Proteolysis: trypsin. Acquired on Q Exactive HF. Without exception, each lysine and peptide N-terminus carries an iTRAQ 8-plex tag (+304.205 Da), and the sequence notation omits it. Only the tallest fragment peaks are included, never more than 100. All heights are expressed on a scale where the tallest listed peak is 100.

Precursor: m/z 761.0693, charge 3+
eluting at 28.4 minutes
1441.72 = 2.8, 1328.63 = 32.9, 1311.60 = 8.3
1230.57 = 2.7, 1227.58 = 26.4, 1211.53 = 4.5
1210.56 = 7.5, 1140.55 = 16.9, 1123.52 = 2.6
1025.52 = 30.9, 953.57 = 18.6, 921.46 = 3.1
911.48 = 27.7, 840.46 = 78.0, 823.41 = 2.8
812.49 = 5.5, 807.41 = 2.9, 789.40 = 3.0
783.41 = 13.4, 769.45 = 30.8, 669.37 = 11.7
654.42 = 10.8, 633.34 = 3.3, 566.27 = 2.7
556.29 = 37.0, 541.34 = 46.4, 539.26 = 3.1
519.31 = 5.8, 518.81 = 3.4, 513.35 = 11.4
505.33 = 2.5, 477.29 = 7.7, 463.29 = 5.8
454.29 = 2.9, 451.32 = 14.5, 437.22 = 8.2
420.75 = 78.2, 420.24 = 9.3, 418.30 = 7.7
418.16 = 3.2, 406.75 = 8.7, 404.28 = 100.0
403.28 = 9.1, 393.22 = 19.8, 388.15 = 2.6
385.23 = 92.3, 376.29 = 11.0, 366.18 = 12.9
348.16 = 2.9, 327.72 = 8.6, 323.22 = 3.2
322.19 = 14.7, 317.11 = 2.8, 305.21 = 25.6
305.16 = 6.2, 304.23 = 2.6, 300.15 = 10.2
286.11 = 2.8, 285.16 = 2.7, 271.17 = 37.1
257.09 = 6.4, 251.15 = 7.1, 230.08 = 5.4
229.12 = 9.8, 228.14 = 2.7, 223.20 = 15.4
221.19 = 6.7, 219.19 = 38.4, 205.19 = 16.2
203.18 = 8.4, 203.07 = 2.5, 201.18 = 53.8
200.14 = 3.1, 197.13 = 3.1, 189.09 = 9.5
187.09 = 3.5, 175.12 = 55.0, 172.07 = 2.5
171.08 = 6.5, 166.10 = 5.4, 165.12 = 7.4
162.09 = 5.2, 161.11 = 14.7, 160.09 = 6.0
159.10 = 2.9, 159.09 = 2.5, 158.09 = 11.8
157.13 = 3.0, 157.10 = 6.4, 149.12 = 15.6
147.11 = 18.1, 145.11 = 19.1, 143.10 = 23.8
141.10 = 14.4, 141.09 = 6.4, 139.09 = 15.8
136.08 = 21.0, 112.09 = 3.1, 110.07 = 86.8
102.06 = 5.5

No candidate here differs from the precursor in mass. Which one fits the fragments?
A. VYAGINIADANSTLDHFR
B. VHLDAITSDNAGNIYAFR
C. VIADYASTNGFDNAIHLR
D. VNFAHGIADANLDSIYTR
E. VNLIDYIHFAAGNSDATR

B (VHLDAITSDNAGNIYAFR). b and y ions matched: 3 for A, 22 for B, 2 for C, 2 for D and 2 for E.

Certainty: 0.99
Annotated peaks: {"imm(H)": 110.07, "imm(R-NH3)": 112.09, "imm(Y)": 136.08, "y1-NH3+": 158.09, "int. TS-H2O": 171.08, "int. GN": 172.07, "y1+": 175.12, "int. TS": 189.09, "int. NI-CO": 200.14, "int. SD": 203.07, "int. NI": 228.14, "int. LD": 229.12, "int. DN": 230.08, "int. HL": 251.15, "b2++": 271.17, "int. GNI": 285.16, "int. LDA": 300.15, "y2-NH3+": 305.16, "cleaved tag": 305.21, "int. SDN": 317.11, "y2+": 322.19, "b3++": 327.72, "int. HLD": 366.18, "a1+": 376.29, "b4++": 385.23, "int. SDNA": 388.15, "y3+": 393.22, "b1+": 404.28, "int. TSDN": 418.16, "b5++": 420.75, "int. HLDA": 437.22, "b6++": 477.29, "a2+": 513.35, "b7-H2O++": 518.81, "y4-NH3+": 539.26, "b2+": 541.34, "y4+": 556.29, "b3+": 654.42, "y5+": 669.37, "b4+": 769.45, "y6+": 783.41, "y7-NH3+": 823.41, "y8+": 911.48, "b6+": 953.57, "y9+": 1025.52, "y10-NH3+": 1123.52, "y10+": 1140.55, "y11-NH3+": 1210.56, "y11+": 1227.58, "y12-NH3+": 1311.60, "y12+": 1328.63, "y13+": 1441.72}